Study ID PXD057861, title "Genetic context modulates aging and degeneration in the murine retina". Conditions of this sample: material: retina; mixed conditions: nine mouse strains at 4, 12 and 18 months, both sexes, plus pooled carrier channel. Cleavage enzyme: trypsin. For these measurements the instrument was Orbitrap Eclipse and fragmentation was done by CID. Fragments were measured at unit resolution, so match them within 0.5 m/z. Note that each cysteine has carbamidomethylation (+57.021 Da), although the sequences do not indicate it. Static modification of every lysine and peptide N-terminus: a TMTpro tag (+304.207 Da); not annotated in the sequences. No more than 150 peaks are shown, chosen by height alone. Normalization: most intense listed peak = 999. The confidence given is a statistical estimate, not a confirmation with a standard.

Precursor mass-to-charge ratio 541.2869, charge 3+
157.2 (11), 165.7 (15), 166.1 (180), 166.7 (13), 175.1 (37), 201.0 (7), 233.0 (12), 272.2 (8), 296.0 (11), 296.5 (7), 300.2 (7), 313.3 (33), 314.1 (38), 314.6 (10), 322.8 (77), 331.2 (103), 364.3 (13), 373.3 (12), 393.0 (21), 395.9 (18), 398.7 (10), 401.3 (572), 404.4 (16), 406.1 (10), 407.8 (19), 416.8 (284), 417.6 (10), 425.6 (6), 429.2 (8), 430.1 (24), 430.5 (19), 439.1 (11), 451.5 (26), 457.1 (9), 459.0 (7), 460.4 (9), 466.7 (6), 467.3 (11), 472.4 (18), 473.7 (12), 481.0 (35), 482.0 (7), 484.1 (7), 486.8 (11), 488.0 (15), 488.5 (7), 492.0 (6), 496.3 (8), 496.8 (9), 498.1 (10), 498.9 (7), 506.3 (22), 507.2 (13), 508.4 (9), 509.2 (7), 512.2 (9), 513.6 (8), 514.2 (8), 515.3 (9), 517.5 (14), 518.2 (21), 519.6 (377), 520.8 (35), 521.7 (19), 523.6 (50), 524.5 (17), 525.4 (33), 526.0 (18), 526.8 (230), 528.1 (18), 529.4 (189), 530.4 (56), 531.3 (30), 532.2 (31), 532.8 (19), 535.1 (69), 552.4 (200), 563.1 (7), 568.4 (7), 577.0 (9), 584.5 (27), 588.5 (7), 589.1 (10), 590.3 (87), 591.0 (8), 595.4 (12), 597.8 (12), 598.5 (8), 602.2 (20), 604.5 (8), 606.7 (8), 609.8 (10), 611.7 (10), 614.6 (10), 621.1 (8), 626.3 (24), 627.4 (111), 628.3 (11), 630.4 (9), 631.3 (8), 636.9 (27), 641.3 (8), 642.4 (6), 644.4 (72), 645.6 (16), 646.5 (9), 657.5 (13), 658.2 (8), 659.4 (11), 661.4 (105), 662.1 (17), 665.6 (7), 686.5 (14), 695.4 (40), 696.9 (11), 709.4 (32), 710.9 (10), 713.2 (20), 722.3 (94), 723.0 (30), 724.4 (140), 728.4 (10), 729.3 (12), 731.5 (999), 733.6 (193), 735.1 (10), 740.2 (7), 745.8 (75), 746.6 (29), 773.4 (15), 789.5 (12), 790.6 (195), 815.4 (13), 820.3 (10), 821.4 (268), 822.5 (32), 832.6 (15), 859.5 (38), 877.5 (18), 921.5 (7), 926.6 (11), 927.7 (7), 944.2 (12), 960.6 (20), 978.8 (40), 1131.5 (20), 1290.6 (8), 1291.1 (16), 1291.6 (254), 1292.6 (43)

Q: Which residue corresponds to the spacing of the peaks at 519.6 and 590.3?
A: They sit 70.7 apart, and that matches alanine (A) (residue mass 71.0).

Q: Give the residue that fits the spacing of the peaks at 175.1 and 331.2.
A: A residue mass of 156.1, that of arginine (R), matches the observed gap of 156.1.

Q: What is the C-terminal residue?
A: Residue: arginine (R).

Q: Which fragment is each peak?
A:
| m/z | ion |
|---|---|
| 175.1 | y1+ +R |
| 331.2 | y2+ +R |
| 166.1 | y2++ |
| 644.4 | y5+ +PTD |
| 322.8 | y5++ |
| 416.8 | y7++ +ST |
| 552.4 | y10++ +AAE |
| 519.6 | b2+ +VD |
| 590.3 | b3+ +A |
| 661.4 | b4+ +A |
| 790.6 | b5+ +E |
| 1291.6 | b10+ |
| 724.4 | b11++ +R |
| 313.3 | y2-H2O+ |
| 626.3 | y5-H2O+ |
| 627.4 | y5-NH3+ |
| 859.5 | b6-H2O+ |
| 401.3 | y11-H2O+++ or y11-NH3+++ |
| 529.4 | b8-H2O++ or y4-H2O+ |
| 628.3 | y5-NH3+ iso1 |
| 1292.6 | b10+ iso1 |

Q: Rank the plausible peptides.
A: VDAAESTPTDRR [near certain, 99%]

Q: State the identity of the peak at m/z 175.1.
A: The ion y1+ gives the peak at m/z 175.1; it corresponds to the last residue (R), charge 1+.

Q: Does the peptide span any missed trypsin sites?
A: 1 in total, after R11.

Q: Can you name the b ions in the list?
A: b2, b3, b4, b5, b10 and b11.

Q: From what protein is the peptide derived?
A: Band 4.1-like protein 3 (Epb41l3, Q9WV92), residues 719 to 730.